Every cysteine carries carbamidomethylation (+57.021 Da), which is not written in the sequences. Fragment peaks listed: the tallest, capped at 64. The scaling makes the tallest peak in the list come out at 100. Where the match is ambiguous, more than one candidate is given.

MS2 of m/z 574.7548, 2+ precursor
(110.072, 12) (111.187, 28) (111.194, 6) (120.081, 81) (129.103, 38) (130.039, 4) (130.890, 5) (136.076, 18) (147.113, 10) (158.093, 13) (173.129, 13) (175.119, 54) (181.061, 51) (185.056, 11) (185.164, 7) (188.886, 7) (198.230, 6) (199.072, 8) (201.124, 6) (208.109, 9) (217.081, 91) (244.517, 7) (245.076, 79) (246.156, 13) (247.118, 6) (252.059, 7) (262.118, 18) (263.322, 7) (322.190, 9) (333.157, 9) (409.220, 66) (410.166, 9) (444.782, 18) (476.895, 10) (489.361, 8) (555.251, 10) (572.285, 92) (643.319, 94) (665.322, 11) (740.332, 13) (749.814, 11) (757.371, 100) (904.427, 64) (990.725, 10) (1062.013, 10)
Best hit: DEFNAYYAR
ID confidence: very high
Modified residues: none
Elemental formula: C52H69N13O17
Theoretical neutral mass: 1147.4934 Da
Mass error: +1.4 ppm
Explained intensity: 70%
Protein match: Bcl-2-like protein 11 (BCL2L11, O43521)
Position in protein: 157-165
Measured neutral mass: 1147.495 Da
Explained peaks: Imm-F = 120.081, Imm-Y = 136.076, y_1-17 = 158.093, y_1 = 175.119, a_2 = 217.081, b_2 = 245.076, y_2 = 246.156, internal-FN = 262.118, internal-FNA = 333.157, y_3 = 409.220, y_4-17 = 555.251, y_4 = 572.285, y_5 = 643.319, y_6-17 = 740.332, y_6 = 757.371, y_7 = 904.427

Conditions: Species sampled: Homo sapiens. The method of fragmentation was HCD.